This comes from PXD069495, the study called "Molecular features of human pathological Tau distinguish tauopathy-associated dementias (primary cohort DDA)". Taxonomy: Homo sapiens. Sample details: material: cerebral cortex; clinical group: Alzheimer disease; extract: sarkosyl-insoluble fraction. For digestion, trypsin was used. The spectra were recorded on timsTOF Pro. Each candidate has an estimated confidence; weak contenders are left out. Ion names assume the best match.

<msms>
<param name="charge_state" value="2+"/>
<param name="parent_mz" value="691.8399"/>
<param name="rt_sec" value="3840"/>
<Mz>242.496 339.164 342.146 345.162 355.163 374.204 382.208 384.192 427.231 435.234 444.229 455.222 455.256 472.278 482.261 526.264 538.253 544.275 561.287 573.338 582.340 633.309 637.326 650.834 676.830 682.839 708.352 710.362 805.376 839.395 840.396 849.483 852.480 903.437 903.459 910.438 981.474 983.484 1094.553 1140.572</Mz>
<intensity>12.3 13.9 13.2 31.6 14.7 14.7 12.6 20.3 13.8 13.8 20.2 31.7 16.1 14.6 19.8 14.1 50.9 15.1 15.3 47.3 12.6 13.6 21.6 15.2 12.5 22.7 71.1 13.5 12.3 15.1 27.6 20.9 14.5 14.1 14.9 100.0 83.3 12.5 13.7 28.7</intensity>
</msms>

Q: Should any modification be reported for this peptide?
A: No modification to report.

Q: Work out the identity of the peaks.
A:
| m/z | ion |
|---|---|
| 538.253 | y4 |
| 637.326 | y5 +V |
| 708.352 | y6 +A |
| 839.395 | y7 +M |
| 910.438 | y8 +A |
| 981.474 | y9 +A |
| 1094.553 | y10 +L |
| 544.275 | b7 |
| 384.192 | b5-H2O |
| 455.222 | b6-H2O |
| 526.264 | b7-H2O |
| 682.839 | prec-H2O 2+ |
| 345.162 | AAMA internal |

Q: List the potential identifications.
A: GSGSLAAMAVFEDK, probability 0.99

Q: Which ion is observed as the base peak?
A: m/z 910.438 is labelled y8, which refers to the last 8 residues (AMAVFEDK), charge 1+.